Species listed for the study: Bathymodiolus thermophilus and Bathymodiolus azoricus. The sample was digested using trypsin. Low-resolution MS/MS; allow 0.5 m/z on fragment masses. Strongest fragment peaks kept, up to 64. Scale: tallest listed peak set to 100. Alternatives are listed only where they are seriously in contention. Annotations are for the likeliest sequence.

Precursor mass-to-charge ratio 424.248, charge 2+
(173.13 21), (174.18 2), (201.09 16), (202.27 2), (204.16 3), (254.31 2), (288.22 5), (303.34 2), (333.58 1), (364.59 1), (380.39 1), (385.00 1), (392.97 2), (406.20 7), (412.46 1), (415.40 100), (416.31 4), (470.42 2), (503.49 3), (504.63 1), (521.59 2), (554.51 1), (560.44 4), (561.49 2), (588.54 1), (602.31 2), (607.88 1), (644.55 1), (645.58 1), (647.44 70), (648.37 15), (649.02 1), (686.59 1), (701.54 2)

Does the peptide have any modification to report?
No, there is none to report.

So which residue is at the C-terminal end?
Lysine (K)

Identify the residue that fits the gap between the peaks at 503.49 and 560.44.
The match is glycine (G): gap 56.95, residue mass 57.02.

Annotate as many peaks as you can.
204.16: y2 +GK; 503.49: y5 +SLV; 560.44: y6 +G; 647.44: y7 +S; 201.09: b2 +SL; 288.22: b3 +S; 173.13: a2; 415.40: parent-H2O++; 504.63: y5 13C; 561.49: y6 13C; 648.37: y7 13C

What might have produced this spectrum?
SLSGSLVGK (0.99)

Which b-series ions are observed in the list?
b2 and b3.

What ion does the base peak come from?
Identity of m/z 415.40: parent-H2O++ - the whole peptide after loss of water.

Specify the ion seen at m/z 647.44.
m/z 647.44, ion y7, the last 7 residues (SGSLVGK), charge 1+.